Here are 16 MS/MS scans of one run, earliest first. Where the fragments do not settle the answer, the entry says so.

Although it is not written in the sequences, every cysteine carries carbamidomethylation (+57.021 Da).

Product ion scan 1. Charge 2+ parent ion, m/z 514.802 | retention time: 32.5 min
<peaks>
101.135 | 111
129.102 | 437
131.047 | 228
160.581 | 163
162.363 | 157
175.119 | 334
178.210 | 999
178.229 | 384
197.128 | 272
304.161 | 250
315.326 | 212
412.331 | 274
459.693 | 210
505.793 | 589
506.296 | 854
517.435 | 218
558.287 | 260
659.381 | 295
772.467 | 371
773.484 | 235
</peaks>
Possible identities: unknown

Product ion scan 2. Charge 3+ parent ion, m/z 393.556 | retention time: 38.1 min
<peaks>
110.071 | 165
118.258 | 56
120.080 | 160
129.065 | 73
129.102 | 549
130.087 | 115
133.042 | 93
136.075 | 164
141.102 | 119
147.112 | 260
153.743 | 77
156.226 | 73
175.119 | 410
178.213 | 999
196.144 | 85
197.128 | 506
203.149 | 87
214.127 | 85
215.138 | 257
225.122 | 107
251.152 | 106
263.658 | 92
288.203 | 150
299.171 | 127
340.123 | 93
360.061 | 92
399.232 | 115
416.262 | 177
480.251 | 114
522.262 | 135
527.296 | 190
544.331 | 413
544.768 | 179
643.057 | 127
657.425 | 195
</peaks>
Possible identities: no reliable match

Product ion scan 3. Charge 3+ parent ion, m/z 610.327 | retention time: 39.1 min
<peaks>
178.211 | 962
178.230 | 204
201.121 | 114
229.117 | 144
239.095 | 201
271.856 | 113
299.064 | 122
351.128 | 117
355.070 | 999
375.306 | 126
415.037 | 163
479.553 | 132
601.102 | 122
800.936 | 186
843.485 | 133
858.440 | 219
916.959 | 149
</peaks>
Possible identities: unknown

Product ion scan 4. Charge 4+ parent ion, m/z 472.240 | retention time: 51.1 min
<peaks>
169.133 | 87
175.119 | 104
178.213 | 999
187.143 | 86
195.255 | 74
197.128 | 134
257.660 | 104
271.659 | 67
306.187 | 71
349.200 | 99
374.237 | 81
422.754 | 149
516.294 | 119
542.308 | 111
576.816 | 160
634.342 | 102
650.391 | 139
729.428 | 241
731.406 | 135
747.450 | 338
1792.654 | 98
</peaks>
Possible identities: not identified

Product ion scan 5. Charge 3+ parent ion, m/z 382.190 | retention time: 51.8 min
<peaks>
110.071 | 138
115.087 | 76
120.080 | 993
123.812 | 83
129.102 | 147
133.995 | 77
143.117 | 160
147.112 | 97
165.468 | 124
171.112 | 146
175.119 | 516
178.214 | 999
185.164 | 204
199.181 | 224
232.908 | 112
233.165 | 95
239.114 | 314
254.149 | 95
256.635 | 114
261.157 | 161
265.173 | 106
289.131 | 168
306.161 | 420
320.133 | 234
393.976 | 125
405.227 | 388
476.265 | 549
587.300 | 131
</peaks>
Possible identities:
  THGPFEAVMR | 0.90
Peak labels:
  175.119 y1
  306.161 y2
  405.227 y3
  476.265 y4
  239.114 b2
  289.131 y2-NH3
  587.300 y5-H2O
  143.117 internal AV-CO
  171.112 internal AV
  110.071 immonium H
  120.080 immonium F

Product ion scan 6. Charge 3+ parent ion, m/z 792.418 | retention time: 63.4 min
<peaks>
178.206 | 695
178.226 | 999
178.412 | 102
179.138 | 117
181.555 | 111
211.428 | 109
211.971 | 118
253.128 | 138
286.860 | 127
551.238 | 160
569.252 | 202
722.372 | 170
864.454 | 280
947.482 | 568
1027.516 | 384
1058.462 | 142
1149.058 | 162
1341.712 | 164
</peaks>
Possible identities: no confident match

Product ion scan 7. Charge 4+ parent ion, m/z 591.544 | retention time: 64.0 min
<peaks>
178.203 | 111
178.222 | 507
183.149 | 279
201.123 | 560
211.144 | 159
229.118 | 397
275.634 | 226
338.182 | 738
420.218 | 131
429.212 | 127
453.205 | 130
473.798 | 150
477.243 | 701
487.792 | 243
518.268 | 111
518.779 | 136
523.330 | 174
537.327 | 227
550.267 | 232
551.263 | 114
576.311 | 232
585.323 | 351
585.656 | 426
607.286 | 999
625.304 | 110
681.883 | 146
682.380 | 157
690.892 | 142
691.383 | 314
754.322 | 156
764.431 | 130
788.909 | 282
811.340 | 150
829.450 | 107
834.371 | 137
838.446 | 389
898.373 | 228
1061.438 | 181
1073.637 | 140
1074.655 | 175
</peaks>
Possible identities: unassigned

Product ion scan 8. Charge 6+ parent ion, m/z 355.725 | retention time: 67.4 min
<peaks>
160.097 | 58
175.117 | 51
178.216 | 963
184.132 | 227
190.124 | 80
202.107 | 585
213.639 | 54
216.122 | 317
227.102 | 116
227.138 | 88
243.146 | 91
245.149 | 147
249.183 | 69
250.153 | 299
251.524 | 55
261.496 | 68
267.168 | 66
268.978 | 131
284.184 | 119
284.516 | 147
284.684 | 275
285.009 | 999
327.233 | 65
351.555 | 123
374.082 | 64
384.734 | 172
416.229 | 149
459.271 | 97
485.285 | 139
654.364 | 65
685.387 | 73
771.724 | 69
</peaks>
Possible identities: no confident match

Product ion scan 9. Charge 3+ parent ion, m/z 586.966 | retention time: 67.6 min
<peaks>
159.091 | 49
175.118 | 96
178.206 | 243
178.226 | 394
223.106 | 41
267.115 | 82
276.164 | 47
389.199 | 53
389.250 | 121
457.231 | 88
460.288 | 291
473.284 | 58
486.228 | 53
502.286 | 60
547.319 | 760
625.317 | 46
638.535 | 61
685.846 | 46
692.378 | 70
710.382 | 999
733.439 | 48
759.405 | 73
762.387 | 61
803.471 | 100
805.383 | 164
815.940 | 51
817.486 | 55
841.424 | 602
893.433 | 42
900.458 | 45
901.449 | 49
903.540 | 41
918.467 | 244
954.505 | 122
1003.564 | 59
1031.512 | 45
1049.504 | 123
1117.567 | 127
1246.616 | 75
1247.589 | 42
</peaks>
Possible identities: unknown

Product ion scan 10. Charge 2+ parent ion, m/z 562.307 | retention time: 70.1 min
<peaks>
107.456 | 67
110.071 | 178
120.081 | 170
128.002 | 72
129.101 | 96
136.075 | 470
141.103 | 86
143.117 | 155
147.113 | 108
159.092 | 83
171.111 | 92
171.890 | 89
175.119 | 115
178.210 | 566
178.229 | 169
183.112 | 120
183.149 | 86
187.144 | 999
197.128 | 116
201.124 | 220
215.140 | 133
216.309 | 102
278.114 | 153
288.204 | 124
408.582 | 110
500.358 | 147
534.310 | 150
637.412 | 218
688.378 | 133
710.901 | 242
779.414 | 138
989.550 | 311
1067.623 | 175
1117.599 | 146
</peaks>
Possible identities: unidentified

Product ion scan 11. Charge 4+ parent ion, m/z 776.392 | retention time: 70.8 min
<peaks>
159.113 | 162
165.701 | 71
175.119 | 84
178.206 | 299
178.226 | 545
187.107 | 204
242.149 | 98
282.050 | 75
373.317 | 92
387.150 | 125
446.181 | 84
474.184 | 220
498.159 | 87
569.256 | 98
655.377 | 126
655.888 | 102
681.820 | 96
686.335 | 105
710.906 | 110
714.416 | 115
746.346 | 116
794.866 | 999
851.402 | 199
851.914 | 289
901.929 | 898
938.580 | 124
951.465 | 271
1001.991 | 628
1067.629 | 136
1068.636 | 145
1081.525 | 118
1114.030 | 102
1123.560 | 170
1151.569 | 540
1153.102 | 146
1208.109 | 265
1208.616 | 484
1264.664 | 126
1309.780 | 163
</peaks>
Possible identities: no reliable match

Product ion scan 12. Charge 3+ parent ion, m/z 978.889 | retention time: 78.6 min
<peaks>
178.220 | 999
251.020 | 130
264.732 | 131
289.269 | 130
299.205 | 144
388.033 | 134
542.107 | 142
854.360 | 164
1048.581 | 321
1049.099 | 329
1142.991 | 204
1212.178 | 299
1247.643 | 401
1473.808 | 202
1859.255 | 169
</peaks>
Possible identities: unassigned

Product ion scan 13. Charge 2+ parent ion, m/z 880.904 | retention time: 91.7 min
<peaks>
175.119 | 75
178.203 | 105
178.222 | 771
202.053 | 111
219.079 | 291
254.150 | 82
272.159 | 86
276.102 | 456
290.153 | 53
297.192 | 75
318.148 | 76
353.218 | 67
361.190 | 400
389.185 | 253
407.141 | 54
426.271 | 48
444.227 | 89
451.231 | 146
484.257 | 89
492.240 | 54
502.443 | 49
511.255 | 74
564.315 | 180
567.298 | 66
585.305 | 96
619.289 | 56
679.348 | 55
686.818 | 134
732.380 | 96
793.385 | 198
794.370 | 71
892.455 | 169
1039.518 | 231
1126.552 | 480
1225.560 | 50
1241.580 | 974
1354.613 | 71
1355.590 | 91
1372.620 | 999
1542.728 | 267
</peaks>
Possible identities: no reliable match

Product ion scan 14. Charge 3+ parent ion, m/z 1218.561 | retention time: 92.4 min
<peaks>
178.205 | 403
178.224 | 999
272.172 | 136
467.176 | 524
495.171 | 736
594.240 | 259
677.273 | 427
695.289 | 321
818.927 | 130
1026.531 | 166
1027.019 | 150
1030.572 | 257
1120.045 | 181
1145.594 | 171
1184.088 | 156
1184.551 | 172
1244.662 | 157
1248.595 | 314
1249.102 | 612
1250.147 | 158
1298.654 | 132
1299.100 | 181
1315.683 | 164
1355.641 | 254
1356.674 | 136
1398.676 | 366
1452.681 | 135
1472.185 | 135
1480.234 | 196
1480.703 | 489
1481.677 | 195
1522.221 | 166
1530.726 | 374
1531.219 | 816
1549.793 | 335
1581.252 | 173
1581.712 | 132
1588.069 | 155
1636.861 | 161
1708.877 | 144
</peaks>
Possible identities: not identified

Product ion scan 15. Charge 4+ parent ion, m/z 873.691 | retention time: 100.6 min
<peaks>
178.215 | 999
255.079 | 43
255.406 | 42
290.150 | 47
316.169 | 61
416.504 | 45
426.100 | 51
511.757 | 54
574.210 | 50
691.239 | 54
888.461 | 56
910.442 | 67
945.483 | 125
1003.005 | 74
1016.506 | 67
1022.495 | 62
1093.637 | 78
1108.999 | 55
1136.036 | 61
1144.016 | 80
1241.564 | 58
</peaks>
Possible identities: unknown

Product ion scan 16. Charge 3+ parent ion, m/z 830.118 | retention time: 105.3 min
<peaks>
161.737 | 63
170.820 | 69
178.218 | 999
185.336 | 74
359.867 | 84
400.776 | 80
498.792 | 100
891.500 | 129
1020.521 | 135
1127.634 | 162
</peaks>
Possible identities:
  SFPPAAK[GG]SLLTIQEVDEFLLR | 0.60
Peak labels:
  891.500 y7
  1020.521 y8
  1127.634 y19(2+)

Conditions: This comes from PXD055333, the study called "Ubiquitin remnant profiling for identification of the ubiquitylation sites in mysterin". Sample organism: Homo sapiens. Recorded for this sample: strain: HEK293T; material: cells; genotype: mysterin RZ finger mutant (H4509A) overexpression; extract: K-ε-GG ubiquitin remnant peptide enrichment. Proteolysis was carried out with trypsin. Setup: Orbitrap Fusion Lumos, HCD.